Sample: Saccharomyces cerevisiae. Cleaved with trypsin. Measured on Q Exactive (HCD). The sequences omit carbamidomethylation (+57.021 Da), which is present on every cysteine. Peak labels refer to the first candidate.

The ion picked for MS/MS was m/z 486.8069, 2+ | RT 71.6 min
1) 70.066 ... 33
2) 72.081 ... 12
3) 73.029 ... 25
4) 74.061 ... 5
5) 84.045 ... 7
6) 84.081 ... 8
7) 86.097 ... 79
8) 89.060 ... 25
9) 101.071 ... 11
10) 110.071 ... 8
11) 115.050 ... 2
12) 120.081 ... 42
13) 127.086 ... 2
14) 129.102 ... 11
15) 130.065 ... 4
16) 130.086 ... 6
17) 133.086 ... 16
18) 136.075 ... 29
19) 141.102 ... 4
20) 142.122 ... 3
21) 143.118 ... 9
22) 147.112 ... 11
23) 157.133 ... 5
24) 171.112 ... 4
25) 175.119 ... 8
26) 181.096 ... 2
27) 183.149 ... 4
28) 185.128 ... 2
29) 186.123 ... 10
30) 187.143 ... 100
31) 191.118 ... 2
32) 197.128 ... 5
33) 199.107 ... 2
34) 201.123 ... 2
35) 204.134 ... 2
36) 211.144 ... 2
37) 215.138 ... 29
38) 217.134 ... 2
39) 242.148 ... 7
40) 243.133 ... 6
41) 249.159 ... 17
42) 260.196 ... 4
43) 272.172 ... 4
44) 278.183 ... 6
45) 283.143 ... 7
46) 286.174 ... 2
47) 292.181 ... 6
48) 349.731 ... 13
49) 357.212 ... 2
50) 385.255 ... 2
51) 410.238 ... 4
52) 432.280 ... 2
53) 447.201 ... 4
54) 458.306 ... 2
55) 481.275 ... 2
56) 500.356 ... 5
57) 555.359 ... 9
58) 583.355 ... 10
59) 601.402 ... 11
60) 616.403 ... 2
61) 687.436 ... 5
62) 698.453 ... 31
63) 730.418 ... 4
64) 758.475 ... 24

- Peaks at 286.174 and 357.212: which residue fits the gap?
  The step is 71.038; alanine (A) has residue mass 71.037 and matches it.

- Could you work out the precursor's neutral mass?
  Multiplying (m/z − 1.00728) by 2 gives a neutral mass of 971.599 Da.

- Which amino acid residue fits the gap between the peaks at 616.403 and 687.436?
  The match is alanine (A): gap 71.033, residue mass 71.037.

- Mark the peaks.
  - y1 +K, 147.11
- y2 +L, 260.20
- y4 +TA, 432.28
- y6 +LA, 616.40
- y7 +A, 687.44
- y8 +A, 758.48
- b2 +TI, 215.14
- b3 +A, 286.17
- b4 +A, 357.21
- y1-18, 129.10
- y1-17, 130.09
- b2-18, 197.13
- a1, 74.06
- a2, 187.14
- imm K-17, 84.08
- imm L/I, 86.10

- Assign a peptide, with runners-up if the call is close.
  {"TIAALATALK": "secure"}

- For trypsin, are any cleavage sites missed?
  No missed sites.